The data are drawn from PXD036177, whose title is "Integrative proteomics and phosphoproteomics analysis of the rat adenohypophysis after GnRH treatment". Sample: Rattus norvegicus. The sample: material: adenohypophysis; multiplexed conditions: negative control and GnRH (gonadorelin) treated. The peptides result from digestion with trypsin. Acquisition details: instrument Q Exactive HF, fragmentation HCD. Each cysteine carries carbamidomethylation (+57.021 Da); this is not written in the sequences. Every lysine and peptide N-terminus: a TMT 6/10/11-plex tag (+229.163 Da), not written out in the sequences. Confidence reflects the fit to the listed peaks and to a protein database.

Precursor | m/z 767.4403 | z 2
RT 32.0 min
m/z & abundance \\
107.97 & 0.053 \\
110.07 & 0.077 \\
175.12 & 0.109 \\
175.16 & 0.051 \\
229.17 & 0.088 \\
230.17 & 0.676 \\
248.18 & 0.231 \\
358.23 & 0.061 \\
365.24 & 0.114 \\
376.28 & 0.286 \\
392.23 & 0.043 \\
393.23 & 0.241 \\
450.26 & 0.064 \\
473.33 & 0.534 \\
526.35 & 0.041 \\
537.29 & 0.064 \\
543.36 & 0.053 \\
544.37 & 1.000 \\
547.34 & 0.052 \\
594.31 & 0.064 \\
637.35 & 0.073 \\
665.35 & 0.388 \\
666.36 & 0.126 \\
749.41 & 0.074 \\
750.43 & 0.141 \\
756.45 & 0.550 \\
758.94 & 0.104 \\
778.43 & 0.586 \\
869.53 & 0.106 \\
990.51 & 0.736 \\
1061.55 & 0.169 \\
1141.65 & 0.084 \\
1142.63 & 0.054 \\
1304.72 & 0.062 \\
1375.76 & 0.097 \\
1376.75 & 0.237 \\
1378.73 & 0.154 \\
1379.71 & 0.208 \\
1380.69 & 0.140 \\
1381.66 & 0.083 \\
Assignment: YGSGALPDAPK (99%)
Calculated mass: 1532.8604 Da | Mass error: +3.7 ppm | Backbone bonds with an ion: 9 of 10 | Measured neutral mass: 1532.866 Da
Peaks accounted for: 230.17 cleaved tag; 365.24 a1+; 376.28 y1+; 393.23 b1+; 450.26 b2+; 473.33 y2+; 526.35 y3-H2O+; 537.29 b3+; 544.37 y3+; 594.31 b4+; 637.35 a5+; 665.35 b5+; 756.45 y5+; 778.43 b6+; 869.53 y6+; 990.51 b8+; 1061.55 b9+; 1141.65 y10+